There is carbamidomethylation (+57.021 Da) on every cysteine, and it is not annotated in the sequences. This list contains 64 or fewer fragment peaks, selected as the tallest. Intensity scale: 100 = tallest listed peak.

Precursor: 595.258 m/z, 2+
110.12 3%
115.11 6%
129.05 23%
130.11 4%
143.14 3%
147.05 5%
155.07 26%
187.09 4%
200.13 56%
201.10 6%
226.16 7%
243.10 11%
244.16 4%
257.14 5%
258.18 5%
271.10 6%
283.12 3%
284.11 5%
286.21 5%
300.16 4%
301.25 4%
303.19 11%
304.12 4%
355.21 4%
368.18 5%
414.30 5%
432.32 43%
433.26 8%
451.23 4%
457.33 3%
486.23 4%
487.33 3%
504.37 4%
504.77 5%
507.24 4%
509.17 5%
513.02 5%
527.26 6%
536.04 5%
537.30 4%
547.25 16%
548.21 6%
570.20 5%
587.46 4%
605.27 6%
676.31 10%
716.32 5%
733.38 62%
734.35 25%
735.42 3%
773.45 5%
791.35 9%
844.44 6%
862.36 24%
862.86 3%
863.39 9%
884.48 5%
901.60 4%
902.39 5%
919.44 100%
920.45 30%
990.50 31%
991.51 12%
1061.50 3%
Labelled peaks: 147.05 [y1 +Q], 303.19 [y2 +R], 432.32 [y3 +E], 547.25 [y4 +D], 676.31 [y5 +E], 733.38 [y6 +G], 862.36 [y7 +E], 919.44 [y8 +G], 990.50 [y9 +A], 1061.50 [y10 +A], 129.05 [b2 +AG], 200.13 [b3 +A], 271.10 [b4 +A], 457.33 [b6 +GE], 286.21 [y2-NH3], 414.30 [y3-H2O], 716.32 [y6-NH3], 844.44 [y7-H2O], 902.39 [y8-NH3], 243.10 [a4], 300.16 [a5], 486.23 [a7], 433.26 [y3 iso1], 548.21 [y4 iso1], 734.35 [y6 iso1], 920.45 [y8 iso1], 991.51 [y9 iso1]
Proposed peptide: AGAAGEGEDERQ (firm)
Mods: none
Molecular formula: C45H72N16O22
Matched intensity: 73%
Cleavages seen: 10 of 11
Source protein: Uncharacterized protein (CHLRE_07g350950v5, A0A2K3DLC4)
Position in protein: 299-310
Neutral mass: 1188.501 Da
Stretches of unproven order: A1-G2

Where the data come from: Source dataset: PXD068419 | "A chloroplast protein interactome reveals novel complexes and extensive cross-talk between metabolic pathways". The sample was sourced from Chlamydomonas reinhardtii. The sample: material: cells; genotype: expressing Venus-3xFLAG-tagged chloroplast protein; treatment: anti-FLAG affinity purification; medium: TP medium, air bubbling, 150 umol photons m-2 s-1 light; extract: FLAG pull-down eluate, in-gel tryptic digest. Proteins were digested with trypsin. MS/MS acquired on Orbitrap Fusion Lumos. Fragments were measured at unit resolution, so match them within 0.5 m/z.